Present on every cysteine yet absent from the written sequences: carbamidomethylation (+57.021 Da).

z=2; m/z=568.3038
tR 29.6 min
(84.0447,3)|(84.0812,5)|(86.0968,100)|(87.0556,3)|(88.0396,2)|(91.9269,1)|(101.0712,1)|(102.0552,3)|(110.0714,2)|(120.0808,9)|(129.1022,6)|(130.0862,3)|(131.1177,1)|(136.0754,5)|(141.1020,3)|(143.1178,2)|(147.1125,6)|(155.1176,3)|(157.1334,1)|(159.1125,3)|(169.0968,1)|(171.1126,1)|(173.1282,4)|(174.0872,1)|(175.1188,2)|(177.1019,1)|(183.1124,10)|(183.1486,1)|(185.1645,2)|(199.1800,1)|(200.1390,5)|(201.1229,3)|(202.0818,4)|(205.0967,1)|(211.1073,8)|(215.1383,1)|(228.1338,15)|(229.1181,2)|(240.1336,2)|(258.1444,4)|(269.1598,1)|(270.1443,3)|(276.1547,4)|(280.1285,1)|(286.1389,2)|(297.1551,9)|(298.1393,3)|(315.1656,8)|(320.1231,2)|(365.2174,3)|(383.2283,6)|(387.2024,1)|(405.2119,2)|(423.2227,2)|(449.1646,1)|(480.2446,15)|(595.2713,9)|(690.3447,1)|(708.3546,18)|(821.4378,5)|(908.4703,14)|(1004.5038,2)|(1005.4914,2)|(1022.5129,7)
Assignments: 147.1125 (y1+ +K), 276.1547 (y2+ +E), 423.2227 (y3+ +F), 480.2446 (y4+ +G), 595.2713 (y5+ +D), 298.1393 (y5++), 708.3546 (y6+ +L), 821.4378 (y7+ +I), 908.4703 (y8+ +S), 1022.5129 (y9+ +N), 228.1338 (b2+ +IN), 315.1656 (b3+ +S), 129.1022 (y1-H2O+), 130.0862 (y1-NH3+), 258.1444 (y2-H2O+), 405.2119 (y3-H2O+), 690.3447 (y6-H2O+), 1004.5038 (y9-H2O+), 1005.4914 (y9-NH3+), 211.1073 (b2-NH3+), 297.1551 (b3-H2O+), 200.1390 (a2+), 173.1282 (internal SI-CO), 174.0872 (internal NS-CO), 177.1019 (internal GF-CO), 183.1124 (internal SI-H2O), 201.1229 (internal SI), 202.0818 (internal NS), 205.0967 (internal GF), 229.1181 (internal LD), 286.1389 (internal LDG), 320.1231 (internal DGF), 449.1646 (internal DGFE), 84.0447 (imm E-H2O), 84.0812 (imm K-NH3), 86.0968 (imm L/I), 87.0556 (imm N), 88.0396 (imm D), 102.0552 (imm E), 120.0808 (imm F)
Top candidate: INSILDGFEK, probability 0.99
Precursor mass error: +0.8 ppm | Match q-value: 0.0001 | Protein: NADH-ubiquinone oxidoreductase chain 49kDa (Cthe_3020, A3DJT7) | Residues: 169-178 | Protein's organism: Acetivibrio thermocellus | Order not shown by the fragments: none

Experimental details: Sample conditions: organism: SEM1b microbial consortium (Ruminiclostridium thermocellum, Coprothermobacter proteolyticus, Methanothermobacter thermautotrophicus and others); material: cells from culture; medium: spruce cellulose medium; time: 13 h. The digest was prepared with trypsin. The spectra come from Q Exactive, and fragmentation was by HCD.